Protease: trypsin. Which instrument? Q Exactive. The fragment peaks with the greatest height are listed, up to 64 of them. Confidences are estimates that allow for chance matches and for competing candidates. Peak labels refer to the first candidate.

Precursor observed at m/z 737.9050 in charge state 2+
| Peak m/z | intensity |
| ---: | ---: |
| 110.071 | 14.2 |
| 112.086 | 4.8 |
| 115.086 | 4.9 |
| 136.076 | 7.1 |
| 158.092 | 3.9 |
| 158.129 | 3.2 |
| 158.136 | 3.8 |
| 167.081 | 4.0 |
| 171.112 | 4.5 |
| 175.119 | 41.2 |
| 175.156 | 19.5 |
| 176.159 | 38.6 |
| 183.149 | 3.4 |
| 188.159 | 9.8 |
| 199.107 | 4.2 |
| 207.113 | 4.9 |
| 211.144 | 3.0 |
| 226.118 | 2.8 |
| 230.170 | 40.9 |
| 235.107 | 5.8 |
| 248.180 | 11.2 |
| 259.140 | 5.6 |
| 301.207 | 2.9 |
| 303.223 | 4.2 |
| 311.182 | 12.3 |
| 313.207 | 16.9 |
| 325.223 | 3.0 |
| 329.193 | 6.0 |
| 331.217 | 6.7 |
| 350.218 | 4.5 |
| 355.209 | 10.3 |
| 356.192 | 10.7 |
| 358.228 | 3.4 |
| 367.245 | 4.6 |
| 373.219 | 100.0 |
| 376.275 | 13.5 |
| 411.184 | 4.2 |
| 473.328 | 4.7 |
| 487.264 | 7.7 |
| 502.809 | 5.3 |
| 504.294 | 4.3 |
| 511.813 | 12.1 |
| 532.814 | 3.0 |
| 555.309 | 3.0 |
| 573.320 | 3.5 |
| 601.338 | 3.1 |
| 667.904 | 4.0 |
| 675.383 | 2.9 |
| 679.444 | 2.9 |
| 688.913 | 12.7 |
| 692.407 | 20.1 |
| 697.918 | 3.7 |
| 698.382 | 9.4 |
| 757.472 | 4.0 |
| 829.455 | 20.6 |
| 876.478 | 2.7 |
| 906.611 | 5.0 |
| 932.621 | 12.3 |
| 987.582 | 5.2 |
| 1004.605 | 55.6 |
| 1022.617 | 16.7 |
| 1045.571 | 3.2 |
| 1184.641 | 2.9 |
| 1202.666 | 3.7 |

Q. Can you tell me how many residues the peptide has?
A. 10 amino acid residues.

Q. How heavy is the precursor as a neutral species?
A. 1473.795 Da, i.e. (m/z − 1.00728) × 2.

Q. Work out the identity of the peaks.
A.
* 175.119 = y1
* 373.219 = y3
* 698.382 = y6
* 532.814 = y9++
* 411.184 = b1
* 158.092 = y1-NH3
* 259.140 = y2-NH3
* 355.209 = y3-H2O
* 356.192 = y3-NH3
* 679.444 = b4-H3PO4
* 1004.605 = b7-H3PO4
* 502.809 = b7-H3PO4++
* 688.913 = precursor-H3PO4++
* 367.245 = int. PLR
* 692.407 = int. PLRPLD
* 112.086 = imm. R-NH3
* 230.170 = intact tag

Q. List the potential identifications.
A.
1. [TMT6plex]-T[Phospho]PLRPLDPTR [confident, 98%]